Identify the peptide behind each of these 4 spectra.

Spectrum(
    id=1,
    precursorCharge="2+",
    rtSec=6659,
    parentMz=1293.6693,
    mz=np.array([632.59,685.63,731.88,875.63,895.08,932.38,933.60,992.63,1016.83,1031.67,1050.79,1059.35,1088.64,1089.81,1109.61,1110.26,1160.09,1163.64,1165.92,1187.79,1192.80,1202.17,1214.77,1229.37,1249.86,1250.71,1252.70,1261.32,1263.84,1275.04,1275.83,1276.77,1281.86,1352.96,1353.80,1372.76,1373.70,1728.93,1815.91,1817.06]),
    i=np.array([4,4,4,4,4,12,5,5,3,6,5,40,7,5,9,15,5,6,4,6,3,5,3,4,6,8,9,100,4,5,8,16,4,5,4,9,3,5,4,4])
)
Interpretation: LAALTPGFSGADIANVC[Carbamidomethyl]NEAALIAAR (good)
Order not shown by the fragments: L1-L4, P6-F8, G10-I13, A14-N15, C17-E19, A20-R26
Peaks accounted for:
| m/z | ion |
|---|---|
| 685.63 | y7 |
| 1059.35 | y21²⁺ |
| 1088.64 | y10 |
| 1089.81 | y10+i |
| 1109.61 | y22²⁺ |
| 1187.79 | y11 |
| 1214.77 | b13 |
| 1372.76 | y13 |
| 1373.70 | y13+i |
| 1728.93 | y17 |
| 1815.91 | y18 |
| 1817.06 | y18+i |

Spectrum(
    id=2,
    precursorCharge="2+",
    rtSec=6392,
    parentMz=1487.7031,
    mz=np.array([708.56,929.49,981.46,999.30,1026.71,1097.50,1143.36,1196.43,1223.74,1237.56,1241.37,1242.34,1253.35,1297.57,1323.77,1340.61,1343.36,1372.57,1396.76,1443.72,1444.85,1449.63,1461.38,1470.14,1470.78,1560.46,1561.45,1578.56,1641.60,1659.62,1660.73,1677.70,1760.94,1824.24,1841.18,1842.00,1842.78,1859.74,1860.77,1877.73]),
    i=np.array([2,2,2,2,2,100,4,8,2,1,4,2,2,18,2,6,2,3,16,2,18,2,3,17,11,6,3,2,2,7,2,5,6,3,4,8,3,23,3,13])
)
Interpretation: ETAENYLGTTVNDAVVTVPAYFNDSQR (good)
Order not shown by the fragments: E1-T2, A3-V15, P19-A20, Y21-R27
Peaks accounted for:
| m/z | ion |
|---|---|
| 929.49 | y7 |
| 1097.50 | y9 |
| 1196.43 | y10 |
| 1297.57 | y11 |
| 1372.57 | y25²⁺ |
| 1396.76 | y12 |
| 1578.56 | b15 |
| 1659.62 | b16-H2O |
| 1677.70 | b16 |
| 1760.94 | b17-H2O |
| 1859.74 | b18-H2O |
| 1877.73 | b18 |

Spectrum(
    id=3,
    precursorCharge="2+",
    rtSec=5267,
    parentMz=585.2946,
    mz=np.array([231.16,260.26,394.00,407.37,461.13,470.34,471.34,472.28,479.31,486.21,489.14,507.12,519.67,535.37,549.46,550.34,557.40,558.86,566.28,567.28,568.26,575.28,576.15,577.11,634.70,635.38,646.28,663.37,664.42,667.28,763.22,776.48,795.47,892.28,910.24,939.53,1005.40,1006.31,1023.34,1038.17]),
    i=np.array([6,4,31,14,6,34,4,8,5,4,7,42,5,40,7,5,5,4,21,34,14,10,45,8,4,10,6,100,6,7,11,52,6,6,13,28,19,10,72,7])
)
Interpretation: DDYIQQFIK (firm)
Order not shown by the fragments: none
Peaks accounted for:
| m/z | ion |
|---|---|
| 231.16 | b2 |
| 260.26 | y2 |
| 394.00 | b3 |
| 407.37 | y3 |
| 470.34 | y7²⁺ |
| 489.14 | b4-H2O |
| 507.12 | b4 |
| 535.37 | y4 |
| 576.15 | parent-H2O²⁺ |
| 635.38 | b5 |
| 646.28 | y5-NH3 |
| 663.37 | y5 |
| 664.42 | y5+i |
| 763.22 | b6 |
| 776.48 | y6 |
| 892.28 | b7-H2O |
| 910.24 | b7 |
| 939.53 | y7 |
| 1005.40 | b8-H2O |
| 1006.31 | b8-H2O+i |
| 1023.34 | b8 |

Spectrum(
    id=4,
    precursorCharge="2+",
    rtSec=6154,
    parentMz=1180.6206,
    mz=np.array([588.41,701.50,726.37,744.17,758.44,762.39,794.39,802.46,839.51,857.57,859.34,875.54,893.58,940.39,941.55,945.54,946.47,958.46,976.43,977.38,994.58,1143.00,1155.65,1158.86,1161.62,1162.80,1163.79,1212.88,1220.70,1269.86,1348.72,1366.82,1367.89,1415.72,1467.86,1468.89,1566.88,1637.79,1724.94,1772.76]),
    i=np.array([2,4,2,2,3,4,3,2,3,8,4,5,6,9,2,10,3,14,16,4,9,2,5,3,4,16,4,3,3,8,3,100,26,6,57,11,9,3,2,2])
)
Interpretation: ISSSSSSSAVTPGGPLPFLAEIQK (good)
Order not shown by the fragments: I1-S7, S8-A9, P15-L16, P17-F18, A20-K24
Peaks accounted for:
| m/z | ion |
|---|---|
| 588.41 | y5 |
| 701.50 | y6 |
| 794.39 | b9 |
| 875.54 | b10-H2O |
| 893.58 | b10 |
| 945.54 | y8 |
| 946.47 | y8+i |
| 976.43 | b11-H2O |
| 977.38 | b11-H2O+i |
| 994.58 | b11 |
| 1155.65 | y10 |
| 1212.88 | y11 |
| 1269.86 | y12 |
| 1348.72 | y13-H2O |
| 1366.82 | y13 |
| 1367.89 | y13+i |
| 1415.72 | b16 |
| 1467.86 | y14 |
| 1468.89 | y14+i |
| 1566.88 | y15 |
| 1724.94 | y17 |

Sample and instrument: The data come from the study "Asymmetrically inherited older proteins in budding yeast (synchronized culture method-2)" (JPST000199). This one is from Saccharomyces cerevisiae. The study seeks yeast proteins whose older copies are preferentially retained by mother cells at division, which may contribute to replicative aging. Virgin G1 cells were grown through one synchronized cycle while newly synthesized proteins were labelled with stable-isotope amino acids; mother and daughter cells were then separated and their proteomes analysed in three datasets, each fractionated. Protease: trypsin. The spectra were recorded on LTQ Orbitrap. Fragment m/z values are accurate only to about 0.5.